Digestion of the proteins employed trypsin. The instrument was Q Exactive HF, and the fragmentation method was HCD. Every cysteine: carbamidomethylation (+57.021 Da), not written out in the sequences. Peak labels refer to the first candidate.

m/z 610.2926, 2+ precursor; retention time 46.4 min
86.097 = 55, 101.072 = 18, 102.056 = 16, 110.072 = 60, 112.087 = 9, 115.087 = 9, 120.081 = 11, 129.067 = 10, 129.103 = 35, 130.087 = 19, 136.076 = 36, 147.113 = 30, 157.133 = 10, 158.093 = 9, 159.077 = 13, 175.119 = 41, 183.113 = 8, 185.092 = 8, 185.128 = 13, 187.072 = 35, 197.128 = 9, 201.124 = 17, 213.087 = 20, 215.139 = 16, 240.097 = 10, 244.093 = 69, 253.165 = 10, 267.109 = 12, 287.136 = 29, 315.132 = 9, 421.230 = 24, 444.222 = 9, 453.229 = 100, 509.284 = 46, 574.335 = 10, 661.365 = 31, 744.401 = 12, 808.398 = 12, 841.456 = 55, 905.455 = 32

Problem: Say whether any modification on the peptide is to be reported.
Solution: Yes, this peptide has oxidation on M6.

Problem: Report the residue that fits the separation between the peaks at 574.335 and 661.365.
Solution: Gap 87.030: serine (S), residue mass 87.032.

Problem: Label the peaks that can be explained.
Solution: y1 +R 175.119, y5 574.335, y6 +S 661.365, y7 +M(ox) 808.398, y8 +P 905.455, y8++ 453.229, b2 +GE 187.072, b3 +G 244.093, b4 +A 315.132, y1-NH3 158.093, y7-CH4SO 744.401, y8-CH4SO 841.456, y8-CH4SO++ 421.230, y8-H2O++ 444.222, a2 159.077, a4 287.136, int GA 129.067, Imm-L/I 86.097, Imm-Q 101.072, Imm-E 102.056, Imm-R-NH3 112.087

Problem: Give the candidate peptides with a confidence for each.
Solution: GEGAPM(ox)SSAQIR
Confidence: very high, 99%